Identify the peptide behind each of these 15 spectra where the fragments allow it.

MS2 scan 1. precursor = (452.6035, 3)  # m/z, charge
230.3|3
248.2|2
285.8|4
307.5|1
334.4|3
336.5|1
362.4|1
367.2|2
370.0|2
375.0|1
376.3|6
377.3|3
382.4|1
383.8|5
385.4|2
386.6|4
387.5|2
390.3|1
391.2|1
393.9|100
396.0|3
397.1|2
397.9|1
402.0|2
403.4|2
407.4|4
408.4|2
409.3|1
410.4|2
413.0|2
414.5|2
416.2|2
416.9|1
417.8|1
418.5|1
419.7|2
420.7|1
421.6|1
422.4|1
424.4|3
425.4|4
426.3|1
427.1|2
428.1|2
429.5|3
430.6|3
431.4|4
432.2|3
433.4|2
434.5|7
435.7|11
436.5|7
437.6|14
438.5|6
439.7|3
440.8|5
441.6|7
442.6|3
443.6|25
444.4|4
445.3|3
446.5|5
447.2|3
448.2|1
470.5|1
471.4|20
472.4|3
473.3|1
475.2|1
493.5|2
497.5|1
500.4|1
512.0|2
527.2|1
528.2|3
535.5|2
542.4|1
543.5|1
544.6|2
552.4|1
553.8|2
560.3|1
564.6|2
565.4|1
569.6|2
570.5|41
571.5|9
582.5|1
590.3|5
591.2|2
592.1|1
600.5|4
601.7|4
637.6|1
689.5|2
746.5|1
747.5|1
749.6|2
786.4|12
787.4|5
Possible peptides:
- IK[TMT6plex]VPVDWNR | 90%
Backbone bonds with an ion: 3 of 8
Protein: Plastin-2 (Lcp1, Q61233)
Fragment ions:
  590.3 y4
  786.4 y6
  393.9 y6 2+
  443.6 y7 2+
  471.4 b2
  570.5 b3
  472.4 b2 isotope
  571.5 b3 isotope
  591.2 y4 isotope
  787.4 y6 isotope

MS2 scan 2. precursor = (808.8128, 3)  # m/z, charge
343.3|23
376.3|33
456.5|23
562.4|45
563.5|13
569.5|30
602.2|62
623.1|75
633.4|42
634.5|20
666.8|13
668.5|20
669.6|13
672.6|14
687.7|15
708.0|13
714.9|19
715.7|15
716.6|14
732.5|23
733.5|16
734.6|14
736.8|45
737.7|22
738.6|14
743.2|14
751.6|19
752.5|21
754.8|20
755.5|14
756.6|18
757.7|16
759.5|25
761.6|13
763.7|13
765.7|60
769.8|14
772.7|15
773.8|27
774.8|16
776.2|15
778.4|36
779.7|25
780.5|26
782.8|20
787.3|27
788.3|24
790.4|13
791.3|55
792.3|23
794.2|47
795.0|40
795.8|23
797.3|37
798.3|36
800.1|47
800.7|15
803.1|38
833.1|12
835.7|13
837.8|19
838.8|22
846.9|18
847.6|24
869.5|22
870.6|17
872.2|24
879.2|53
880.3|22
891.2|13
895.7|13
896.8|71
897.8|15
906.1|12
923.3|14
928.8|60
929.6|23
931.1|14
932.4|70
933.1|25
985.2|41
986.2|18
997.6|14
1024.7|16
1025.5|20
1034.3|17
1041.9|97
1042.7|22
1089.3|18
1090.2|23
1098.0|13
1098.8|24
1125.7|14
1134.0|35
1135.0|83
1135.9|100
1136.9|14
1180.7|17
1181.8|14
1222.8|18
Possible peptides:
- [TMT6plex]-LLIVSNPVDILTYVAWK[TMT6plex] + a sodium ion in place of a proton (+21.982 Da) (site open) | 90%
Protein: L-lactate dehydrogenase A chain (Ldha, P06151)
Fragment ions:
  376.3 y1
  562.4 y2
  633.4 y3
  732.5 y4
  895.7 y5
  1222.8 y8
  778.4 y11 2+
  835.7 y12 2+
  879.2 y13 2+
  928.8 y14 2+
  985.2 y15 2+
  1041.9 y16 2+
  343.3 b1
  456.5 b2
  569.5 b3
  668.5 b4
  869.5 b6
  602.2 b9 2+
  765.7 b12 2+
  896.8 b14 2+
  932.4 b15 2+
  803.1 precursor-H2O 3+
  563.5 y2 isotope
  634.5 y3 isotope

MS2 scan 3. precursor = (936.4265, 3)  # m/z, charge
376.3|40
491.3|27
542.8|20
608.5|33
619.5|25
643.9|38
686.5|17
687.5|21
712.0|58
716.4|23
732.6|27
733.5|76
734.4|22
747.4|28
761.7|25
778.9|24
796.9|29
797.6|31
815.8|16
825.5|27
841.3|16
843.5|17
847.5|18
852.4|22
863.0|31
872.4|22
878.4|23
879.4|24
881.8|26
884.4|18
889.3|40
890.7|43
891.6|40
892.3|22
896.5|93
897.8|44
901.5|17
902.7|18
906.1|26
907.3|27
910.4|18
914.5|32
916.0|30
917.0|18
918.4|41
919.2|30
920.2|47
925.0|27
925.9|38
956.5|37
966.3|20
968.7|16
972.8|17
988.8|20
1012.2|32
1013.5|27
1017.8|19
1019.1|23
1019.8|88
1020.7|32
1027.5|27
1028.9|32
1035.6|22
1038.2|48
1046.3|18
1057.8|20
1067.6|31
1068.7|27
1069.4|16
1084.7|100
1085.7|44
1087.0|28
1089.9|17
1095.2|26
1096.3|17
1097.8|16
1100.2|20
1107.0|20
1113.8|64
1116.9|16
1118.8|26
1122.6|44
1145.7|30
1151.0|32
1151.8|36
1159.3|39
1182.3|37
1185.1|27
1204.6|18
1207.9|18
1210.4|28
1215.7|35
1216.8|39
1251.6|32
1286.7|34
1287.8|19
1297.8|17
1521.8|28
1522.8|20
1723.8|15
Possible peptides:
- VTYMVHDFEEGGGVAMGMYNQDK[TMT6plex] | 99%
Backbone bonds with an ion: 12 of 22
Protein: Isocitrate dehydrogenase [NADP] cytoplasmic (Idh1, O88844)
Fragment ions:
  376.3 y1
  491.3 y2
  619.5 y3
  733.5 y4
  896.5 y5
  1027.5 y6
  1084.7 y7
  542.8 y7 2+
  1215.7 y8
  608.5 y8 2+
  1286.7 y9
  643.9 y9 2+
  778.9 y13 2+
  843.5 y14 2+
  1122.6 b9
  1251.6 b10
  712.0 b13 2+
  1521.8 b14
  761.7 b14 2+
  796.9 b15 2+
  1723.8 b16
  956.5 b18 2+
  1038.2 b19 2+
  1095.2 b20 2+
  1159.3 b21 2+
  1216.8 b22 2+
  734.4 y4 isotope
  1085.7 y7 isotope
  1287.8 y9 isotope
  1522.8 b14 isotope

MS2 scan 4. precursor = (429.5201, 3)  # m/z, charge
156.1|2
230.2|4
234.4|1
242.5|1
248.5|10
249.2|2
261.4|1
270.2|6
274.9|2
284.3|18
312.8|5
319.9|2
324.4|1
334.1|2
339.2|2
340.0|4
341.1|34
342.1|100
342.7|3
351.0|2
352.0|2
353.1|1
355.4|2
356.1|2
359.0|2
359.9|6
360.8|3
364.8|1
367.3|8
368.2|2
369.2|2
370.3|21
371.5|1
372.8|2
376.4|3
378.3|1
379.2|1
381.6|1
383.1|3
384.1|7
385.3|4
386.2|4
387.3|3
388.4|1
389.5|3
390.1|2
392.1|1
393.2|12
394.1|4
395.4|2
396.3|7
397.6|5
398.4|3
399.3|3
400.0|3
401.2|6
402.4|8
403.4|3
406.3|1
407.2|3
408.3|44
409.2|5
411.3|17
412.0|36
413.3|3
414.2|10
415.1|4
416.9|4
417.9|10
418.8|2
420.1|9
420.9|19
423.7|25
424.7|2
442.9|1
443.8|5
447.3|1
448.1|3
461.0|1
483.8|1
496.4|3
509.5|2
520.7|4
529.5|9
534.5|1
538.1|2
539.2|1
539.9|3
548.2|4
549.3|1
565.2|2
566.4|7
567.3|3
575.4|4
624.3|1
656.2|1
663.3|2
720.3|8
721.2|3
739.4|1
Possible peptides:
- [TMT6plex]-HEAGDM[Oxidation]MGGH | 90%
- [TMT6plex]-HEAGDMM[Oxidation]GGH | 5%
The fragments leave the site open.
Backbone bonds with an ion: 8 of 9
Protein: Cathepsin B (Ctsb, P10605)
Fragment ions, taking the likeliest candidate:
  156.1 y1
  270.2 y3
  401.2 y4
  548.2 y5
  663.3 y6
  720.3 y7
  367.3 b1
  496.4 b2
  248.5 b2 2+
  284.3 b3 2+
  370.3 b5 2+
  423.7 precursor-H2O 3+
  368.2 b1 isotope
  549.3 y5 isotope
  721.2 y7 isotope

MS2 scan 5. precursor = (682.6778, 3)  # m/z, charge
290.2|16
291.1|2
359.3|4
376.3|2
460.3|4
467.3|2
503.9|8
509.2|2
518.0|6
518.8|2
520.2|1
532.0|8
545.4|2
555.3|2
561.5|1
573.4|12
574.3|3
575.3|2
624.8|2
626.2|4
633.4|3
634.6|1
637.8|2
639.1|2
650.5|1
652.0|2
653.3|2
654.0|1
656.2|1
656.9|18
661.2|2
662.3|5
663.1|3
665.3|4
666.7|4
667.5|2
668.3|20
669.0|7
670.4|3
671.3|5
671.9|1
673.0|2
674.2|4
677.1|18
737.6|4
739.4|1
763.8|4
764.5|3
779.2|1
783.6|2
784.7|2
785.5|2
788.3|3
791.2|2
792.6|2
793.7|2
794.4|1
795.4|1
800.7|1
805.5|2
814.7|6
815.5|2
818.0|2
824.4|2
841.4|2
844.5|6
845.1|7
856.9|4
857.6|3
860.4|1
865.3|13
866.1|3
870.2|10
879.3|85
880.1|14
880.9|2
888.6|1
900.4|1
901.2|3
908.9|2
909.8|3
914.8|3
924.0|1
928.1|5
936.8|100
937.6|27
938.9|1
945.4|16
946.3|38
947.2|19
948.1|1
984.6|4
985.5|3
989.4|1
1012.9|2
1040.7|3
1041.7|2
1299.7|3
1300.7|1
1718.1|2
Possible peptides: none found

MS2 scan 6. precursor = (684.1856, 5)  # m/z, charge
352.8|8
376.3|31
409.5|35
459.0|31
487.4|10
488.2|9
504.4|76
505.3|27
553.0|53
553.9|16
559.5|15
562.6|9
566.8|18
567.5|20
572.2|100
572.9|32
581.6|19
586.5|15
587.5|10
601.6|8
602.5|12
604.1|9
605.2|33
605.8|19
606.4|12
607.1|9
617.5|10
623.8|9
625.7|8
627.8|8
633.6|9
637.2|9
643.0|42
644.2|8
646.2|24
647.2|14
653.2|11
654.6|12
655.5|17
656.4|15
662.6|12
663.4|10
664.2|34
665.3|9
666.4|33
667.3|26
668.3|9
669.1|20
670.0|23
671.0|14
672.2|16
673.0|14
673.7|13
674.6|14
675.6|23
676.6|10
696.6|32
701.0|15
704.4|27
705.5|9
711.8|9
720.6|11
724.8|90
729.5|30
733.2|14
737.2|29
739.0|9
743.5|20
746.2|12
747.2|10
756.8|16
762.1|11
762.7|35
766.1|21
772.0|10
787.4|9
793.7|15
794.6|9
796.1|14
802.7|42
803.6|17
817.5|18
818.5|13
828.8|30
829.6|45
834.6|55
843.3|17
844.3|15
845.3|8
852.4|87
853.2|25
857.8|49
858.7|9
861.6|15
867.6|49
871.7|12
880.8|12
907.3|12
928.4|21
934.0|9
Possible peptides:
- [TMT6plex]-GGC[Carbamidomethyl]EAIVDTGTSLLVGPVEEVK[TMT6plex]ELQK[TMT6plex] selected as M+1 | 98%
Backbone bonds with an ion: 9 of 25
Fragment ions:
  376.3 y1
  617.5 y3
  857.8 y11 2+
  643.0 y13 3+
  834.6 y19 3+
  867.6 y20 3+
  704.4 b5
  817.5 b6
  802.7 b14 2+
  852.4 b15 2+
  880.8 b16 2+
  504.4 y2 or b3
  705.5 b5 isotope

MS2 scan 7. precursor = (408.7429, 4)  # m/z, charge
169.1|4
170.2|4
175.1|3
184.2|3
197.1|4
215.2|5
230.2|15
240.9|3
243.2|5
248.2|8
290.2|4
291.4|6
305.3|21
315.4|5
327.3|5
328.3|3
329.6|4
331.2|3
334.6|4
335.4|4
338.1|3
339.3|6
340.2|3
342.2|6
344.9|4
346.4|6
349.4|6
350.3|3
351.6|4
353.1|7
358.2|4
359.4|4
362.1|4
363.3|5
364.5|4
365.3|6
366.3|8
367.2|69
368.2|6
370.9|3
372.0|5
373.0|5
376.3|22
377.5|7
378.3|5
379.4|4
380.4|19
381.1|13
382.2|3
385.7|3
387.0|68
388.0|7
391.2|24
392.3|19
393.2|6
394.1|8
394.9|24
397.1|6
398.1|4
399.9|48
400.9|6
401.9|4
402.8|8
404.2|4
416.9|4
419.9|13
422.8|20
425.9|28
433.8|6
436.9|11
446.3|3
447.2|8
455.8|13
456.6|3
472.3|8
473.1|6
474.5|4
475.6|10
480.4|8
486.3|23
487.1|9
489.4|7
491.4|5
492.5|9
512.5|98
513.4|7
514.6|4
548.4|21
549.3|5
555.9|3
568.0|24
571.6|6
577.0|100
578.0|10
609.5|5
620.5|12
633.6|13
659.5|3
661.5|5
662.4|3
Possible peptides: no peptide assigned

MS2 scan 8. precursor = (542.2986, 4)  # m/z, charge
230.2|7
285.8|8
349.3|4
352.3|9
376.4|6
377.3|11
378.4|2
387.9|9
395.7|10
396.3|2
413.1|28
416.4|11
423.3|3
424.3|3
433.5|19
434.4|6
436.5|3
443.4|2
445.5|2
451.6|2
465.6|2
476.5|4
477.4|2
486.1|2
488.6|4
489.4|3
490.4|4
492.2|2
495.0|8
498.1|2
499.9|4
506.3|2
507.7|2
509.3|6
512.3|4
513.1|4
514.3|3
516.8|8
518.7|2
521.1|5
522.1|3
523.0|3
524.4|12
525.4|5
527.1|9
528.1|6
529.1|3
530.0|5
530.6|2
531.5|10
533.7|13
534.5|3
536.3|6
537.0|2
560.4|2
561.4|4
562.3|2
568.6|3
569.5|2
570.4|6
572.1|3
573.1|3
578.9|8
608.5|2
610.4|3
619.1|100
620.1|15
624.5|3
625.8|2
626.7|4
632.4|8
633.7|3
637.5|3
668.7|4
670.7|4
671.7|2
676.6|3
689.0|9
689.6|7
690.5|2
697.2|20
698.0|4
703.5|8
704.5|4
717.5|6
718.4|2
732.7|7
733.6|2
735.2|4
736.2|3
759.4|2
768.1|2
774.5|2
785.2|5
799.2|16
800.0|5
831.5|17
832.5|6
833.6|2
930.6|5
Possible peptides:
- [TMT6plex]-SIMAAAGVPVVEGYHGK[TMT6plex] + a sodium ion in place of a proton (+21.982 Da) (site open) | 90%
Protein: Methylcrotonoyl-CoA carboxylase subunit alpha, mitochondrial (Mccc1, Q99MR8)
Fragment ions:
  376.4 y1
  433.5 y2
  285.8 y3 2+
  619.1 y9 2+
  413.1 y9 3+
  697.2 y11 2+
  632.4 b4
  703.5 b5
  352.3 b5 2+
  774.5 b6
  831.5 b7
  930.6 b8
  689.0 b12 2+
  799.2 b14 2+
  416.4 y2-NH3 or b7 2+
  434.4 y2 isotope
  704.5 b5 isotope
  832.5 b7 isotope

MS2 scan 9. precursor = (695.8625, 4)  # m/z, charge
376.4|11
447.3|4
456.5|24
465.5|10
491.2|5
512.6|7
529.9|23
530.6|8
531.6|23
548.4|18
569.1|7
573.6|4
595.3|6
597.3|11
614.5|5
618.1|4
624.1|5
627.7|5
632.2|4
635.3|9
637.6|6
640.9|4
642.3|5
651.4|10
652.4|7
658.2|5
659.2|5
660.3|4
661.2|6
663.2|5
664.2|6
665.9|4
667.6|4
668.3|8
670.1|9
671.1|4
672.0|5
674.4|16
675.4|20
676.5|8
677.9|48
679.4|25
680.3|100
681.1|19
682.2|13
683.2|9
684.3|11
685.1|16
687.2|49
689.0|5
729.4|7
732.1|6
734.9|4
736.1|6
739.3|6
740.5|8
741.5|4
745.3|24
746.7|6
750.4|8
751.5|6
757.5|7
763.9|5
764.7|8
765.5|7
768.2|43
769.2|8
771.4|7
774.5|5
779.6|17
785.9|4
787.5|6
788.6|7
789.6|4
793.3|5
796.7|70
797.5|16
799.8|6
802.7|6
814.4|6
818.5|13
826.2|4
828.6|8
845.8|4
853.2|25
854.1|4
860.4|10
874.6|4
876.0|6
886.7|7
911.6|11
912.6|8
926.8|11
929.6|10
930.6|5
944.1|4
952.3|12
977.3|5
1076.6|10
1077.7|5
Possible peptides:
- [TMT6plex]-LAAEDVTFIGPDTHAIQAMGDK[TMT6plex] with a sodium ion in place of a proton (+21.982 Da); the site is not settled | 90%
Protein: Propionyl-CoA carboxylase alpha chain, mitochondrial (Pcca, Q91ZA3)
Fragment ions:
  376.4 y1
  548.4 y3
  679.4 y4
  750.4 y5
  768.2 y12 2+
  796.7 y13 2+
  853.2 y14 2+
  926.8 y15 2+
  614.5 b4
  729.4 b5
  828.6 b6
  929.6 b7
  1076.6 b8
  952.3 b16 2+
  911.6 b7-H2O
  860.4 b14 2+ or y6-H2O
  912.6 b7-H2O isotope
  930.6 b7 isotope
  1077.7 b8 isotope

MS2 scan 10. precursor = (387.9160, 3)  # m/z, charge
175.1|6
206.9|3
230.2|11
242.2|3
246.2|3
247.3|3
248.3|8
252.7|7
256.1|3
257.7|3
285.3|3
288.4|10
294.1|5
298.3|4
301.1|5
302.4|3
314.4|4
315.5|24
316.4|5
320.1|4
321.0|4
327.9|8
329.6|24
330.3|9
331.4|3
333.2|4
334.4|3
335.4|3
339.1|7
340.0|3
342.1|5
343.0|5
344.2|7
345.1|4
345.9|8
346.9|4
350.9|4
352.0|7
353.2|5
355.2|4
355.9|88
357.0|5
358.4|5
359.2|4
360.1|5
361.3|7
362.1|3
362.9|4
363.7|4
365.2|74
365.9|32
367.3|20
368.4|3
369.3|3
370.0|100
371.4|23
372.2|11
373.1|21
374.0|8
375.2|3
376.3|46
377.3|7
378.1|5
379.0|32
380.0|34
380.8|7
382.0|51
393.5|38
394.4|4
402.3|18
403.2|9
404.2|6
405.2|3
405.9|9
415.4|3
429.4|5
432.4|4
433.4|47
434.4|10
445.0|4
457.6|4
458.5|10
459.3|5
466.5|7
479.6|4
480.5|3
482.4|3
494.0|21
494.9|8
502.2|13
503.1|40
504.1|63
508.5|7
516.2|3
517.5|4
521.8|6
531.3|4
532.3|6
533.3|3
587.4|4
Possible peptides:
- K[TMT6plex]TGAAAGK[TMT6plex] | 50%
- [TMT6plex]-KTGAAAGK[TMT6plex] | 20%
- something unlisted | 30%
The fragments leave the site open.
Fragment ions, taking the likeliest candidate:
  376.3 y1
  433.4 y2
  504.1 y3
  288.4 y4 2+
  230.2 b2 2+
  587.4 b4
  329.6 b5 2+
  365.2 b6 2+
  382.0 precursor-H2O 3+
  377.3 y1 isotope
  434.4 y2 isotope

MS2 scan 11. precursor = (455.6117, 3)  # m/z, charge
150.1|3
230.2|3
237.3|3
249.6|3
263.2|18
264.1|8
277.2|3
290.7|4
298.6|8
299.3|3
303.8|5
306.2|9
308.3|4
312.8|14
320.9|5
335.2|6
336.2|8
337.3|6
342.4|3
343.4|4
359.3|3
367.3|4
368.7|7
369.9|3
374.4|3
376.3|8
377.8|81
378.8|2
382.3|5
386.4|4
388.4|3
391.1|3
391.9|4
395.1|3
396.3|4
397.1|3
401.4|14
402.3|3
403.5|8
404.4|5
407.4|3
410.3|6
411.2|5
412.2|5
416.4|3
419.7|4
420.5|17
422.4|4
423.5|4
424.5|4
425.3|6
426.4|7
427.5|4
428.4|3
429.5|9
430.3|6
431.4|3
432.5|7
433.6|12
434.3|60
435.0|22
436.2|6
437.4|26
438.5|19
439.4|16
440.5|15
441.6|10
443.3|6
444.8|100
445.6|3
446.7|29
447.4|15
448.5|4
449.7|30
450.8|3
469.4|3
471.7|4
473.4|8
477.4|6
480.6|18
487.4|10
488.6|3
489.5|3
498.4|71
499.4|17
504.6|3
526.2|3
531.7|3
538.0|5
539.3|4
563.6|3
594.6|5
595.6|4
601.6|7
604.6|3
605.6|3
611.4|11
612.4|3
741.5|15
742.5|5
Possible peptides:
- [TMT6plex]-GVTH[Oxidation]NIPLLR | 35%
- something unlisted | 65%
Fragment ions:
  401.4 y3
  498.4 y4
  611.4 y5
  306.2 y5 2+
  386.4 b2
  487.4 b3
  377.8 b5 2+
  434.3 b6 2+
  449.7 precursor-H2O 3+
  402.3 y3 isotope
  488.6 b3 isotope
  499.4 y4 isotope
  612.4 y5 isotope

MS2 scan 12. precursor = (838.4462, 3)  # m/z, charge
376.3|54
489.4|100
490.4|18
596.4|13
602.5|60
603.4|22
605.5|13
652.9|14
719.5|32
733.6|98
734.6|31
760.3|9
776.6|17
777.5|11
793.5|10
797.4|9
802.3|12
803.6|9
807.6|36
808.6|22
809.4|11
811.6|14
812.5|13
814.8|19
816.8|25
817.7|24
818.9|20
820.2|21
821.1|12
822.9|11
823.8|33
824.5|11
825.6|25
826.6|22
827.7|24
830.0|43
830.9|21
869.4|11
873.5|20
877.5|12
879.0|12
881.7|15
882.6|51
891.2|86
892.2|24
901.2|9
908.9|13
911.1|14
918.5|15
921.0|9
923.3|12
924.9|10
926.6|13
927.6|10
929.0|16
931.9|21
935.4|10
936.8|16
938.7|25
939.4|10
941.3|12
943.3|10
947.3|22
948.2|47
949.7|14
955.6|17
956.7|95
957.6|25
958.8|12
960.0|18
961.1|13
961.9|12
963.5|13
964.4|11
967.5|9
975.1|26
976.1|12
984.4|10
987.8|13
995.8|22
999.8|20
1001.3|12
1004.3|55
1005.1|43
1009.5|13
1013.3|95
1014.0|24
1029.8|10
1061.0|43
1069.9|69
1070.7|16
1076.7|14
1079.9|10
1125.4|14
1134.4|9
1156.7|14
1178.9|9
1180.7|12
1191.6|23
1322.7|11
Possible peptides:
- [TMT6plex]-M[Oxidation]AVDALASSHPLSSPADEIK[TMT6plex] | 35%
- something unlisted | 65%
Fragment ions:
  376.3 y1
  489.4 y2
  733.6 y4
  926.6 y16 2+
  984.4 y17 2+
  1013.3 b18 2+
  1069.9 b19 2+
  891.2 y15 2+ or b16 2+
  1004.3 b18-H2O 2+ or b8
  490.4 y2 isotope
  734.6 y4 isotope

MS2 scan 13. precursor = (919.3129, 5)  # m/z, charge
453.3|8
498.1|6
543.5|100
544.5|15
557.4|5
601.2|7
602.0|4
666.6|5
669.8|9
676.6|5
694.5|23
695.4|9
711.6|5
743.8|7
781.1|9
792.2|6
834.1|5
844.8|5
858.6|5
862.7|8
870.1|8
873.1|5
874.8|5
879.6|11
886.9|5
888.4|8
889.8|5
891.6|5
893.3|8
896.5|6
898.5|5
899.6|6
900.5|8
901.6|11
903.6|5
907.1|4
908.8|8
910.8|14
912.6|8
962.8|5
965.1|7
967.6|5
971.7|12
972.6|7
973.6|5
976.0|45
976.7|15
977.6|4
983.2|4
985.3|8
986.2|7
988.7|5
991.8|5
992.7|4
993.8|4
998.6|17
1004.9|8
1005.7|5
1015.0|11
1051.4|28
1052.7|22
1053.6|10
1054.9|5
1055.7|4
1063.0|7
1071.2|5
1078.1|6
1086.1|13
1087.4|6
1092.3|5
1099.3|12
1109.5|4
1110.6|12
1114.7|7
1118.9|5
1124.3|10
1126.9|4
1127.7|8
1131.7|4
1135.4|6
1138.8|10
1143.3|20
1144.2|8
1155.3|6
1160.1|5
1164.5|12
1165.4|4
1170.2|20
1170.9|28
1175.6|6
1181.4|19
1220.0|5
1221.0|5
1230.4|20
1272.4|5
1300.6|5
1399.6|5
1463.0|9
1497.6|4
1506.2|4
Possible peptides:
- [TMT6plex]-IITHPNFN[Deamidated]GNTLDNDIMLIK[TMT6plex]LSSPATLNSRVATVSLPR | 35%
- [TMT6plex]-IITHPNFNGNTLDNDIMLIK[TMT6plex]LSSPATLN[Deamidated]SRVATVSLPR | 25%
- [TMT6plex]-IITHPNFNGN[Deamidated]TLDNDIMLIK[TMT6plex]LSSPATLNSRVATVSLPR | 10%
- [TMT6plex]-IITHPNFNGNTLDN[Deamidated]DIMLIK[TMT6plex]LSSPATLNSRVATVSLPR | 5%
- something unlisted | 25%
The fragments leave the site open.
Fragment ions, taking the likeliest candidate:
  998.6 y9
  543.5 y10 2+
  1181.4 y31 3+
  1230.4 y32 3+
  557.4 b3
  694.5 b4
  453.3 b6 2+
  1052.7 b7
  669.8 b10 2+
  1463.0 b22 2+
  1004.9 b23 3+
  976.0 b22 3+ or y25 3+
  1170.2 y20 2+ or b28 3+
  695.4 b4 isotope
  1053.6 b7 isotope

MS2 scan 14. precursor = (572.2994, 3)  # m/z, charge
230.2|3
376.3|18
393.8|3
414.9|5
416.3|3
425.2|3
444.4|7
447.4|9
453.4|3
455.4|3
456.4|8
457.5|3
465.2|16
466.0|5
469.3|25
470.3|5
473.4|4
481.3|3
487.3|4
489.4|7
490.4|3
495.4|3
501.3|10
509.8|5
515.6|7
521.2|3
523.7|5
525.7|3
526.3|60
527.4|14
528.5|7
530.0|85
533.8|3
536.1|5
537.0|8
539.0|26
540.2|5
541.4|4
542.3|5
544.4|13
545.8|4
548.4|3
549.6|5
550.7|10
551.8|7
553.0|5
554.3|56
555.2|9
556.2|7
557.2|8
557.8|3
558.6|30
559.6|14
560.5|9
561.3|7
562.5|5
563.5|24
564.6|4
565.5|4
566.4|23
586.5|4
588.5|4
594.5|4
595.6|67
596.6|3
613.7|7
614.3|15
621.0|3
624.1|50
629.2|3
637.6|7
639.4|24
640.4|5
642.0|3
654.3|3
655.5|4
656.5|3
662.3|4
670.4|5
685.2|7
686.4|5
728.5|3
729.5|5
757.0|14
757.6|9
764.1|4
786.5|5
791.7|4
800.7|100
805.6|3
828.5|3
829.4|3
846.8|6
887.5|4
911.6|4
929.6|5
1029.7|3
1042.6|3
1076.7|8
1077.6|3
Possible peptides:
- [TMT6plex]-LAAEDVTFIGPDTH | 99%
Backbone bonds with an ion: 7 of 13
Protein: Propionyl-CoA carboxylase alpha chain, mitochondrial (Pcca, Q91ZA3)
Fragment ions:
  469.3 y4
  526.3 y5
  639.4 y6
  786.5 y7
  887.5 y8
  614.3 b4
  729.5 b5
  828.5 b6
  929.6 b7
  465.2 b7 2+
  1076.7 b8
  539.0 b8 2+
  595.6 b9 2+
  624.1 b10 2+
  456.4 b7-H2O 2+
  530.0 b8-H2O 2+
  566.4 precursor-H2O 3+
  470.3 y4 isotope
  527.4 y5 isotope
  640.4 y6 isotope
  1077.6 b8 isotope

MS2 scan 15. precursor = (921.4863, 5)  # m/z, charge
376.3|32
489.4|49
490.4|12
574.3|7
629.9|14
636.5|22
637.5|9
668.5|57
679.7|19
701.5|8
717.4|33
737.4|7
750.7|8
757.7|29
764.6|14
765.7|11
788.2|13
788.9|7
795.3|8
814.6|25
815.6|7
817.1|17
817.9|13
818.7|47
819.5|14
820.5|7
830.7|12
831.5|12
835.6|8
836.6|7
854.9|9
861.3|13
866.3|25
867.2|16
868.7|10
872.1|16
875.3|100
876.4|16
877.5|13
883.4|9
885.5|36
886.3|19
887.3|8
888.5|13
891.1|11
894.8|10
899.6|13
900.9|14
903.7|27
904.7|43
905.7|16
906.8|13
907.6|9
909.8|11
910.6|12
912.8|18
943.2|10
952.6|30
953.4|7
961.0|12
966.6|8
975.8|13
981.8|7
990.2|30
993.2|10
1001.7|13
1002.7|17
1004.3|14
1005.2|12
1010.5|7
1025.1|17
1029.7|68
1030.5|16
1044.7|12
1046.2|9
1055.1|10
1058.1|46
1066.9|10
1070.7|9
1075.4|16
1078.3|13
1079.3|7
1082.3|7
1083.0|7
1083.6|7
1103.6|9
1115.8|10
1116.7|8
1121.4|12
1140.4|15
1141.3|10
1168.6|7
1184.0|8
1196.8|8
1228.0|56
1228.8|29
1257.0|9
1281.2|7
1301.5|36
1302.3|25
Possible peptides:
- [TMT6plex]-NPFLITDEVVDYISGGGFSNVFPRPPYQEEAVAQFLK[TMT6plex] selected as M+1 | 95%
Backbone bonds with an ion: 14 of 36
Fragment ions:
  376.3 y1
  489.4 y2
  636.5 y3
  764.6 y4
  835.6 y5
  1001.7 y15 2+
  1075.4 y16 2+
  885.5 y21 3+
  952.6 y24 3+
  990.2 y25 3+
  701.5 b4
  814.6 b5
  1030.5 b7
  1121.4 b19 2+
  1228.0 b21 2+
  875.3 y13 2+ or b13 2+
  1301.5 b22 2+ or y33 3+
  490.4 y2 isotope
  637.5 y3 isotope
  815.6 b5 isotope

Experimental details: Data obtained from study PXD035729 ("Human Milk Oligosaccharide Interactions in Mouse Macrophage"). The sample under study is from Mus musculus. Experimental condition: strain: RAW 264.7; material: macrophage cells; extract: streptavidin enrichment of probe-crosslinked proteins. Enzyme: trypsin. MS/MS fragmentation: CID. Fragment masses are of low resolution, good to about 0.5 m/z.